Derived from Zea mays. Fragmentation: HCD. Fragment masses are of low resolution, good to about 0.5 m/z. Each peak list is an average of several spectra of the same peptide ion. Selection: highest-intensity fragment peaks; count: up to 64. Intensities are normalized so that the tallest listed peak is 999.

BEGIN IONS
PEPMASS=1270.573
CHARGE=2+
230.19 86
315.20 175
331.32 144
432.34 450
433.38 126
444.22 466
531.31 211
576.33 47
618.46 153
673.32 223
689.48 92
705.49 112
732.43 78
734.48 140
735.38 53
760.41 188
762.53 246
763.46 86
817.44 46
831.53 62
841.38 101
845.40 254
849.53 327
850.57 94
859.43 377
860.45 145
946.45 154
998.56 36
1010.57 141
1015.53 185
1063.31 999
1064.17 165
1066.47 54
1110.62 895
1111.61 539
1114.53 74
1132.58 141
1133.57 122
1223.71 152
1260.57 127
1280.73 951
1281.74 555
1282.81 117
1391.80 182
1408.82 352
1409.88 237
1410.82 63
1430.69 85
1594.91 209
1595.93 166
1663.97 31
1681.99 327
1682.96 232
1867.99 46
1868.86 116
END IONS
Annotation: 331.32 -> y(3)+ | 432.34 -> y(4)+ | 433.38 -> y(4)+ isotope | 531.31 -> y(5)+ | 618.46 -> y(6)+ | 673.32 -> b(7)+ | 705.49 -> y(7)+ | 762.53 -> y(8)+ | 763.46 -> y(8)+ isotope | 841.38 -> b(9)-H2O+ | 849.53 -> y(9)+ | 850.57 -> y(9)+ isotope | 859.43 -> b(9)+ | 860.45 -> b(9)+ isotope | 946.45 -> b(10)+ | 1063.31 -> y(20)++ | 1110.62 -> y(11)+ | 1111.61 -> y(11)+ isotope | 1114.53 -> b(11)-H2O+ | 1132.58 -> b(11)+ | 1133.57 -> b(11)+ isotope | 1223.71 -> y(12)+ | 1260.57 -> b(12)+ | 1280.73 -> y(13)+ | 1281.74 -> y(13)+ isotope | 1391.80 -> y(14)-NH3+ | 1408.82 -> y(14)+ | 1409.88 -> y(14)+ isotope | 1430.69 -> b(14)+ | 1594.91 -> y(15)+ | 1595.93 -> y(15)+ isotope | 1663.97 -> y(16)-H2O+ | 1681.99 -> y(16)+ | 1682.96 -> y(16)+ isotope | 1867.99 -> y(18)+
Assignment: VSGGDPC[Carbamidomethyl]GESWQGITC[Carbamidomethyl]SGSSVTAIK [secure, 99%]
Chemical formula: C104H166N30O40S2
Intensity explained: 79%
Backbone bonds with an ion: 15 of 24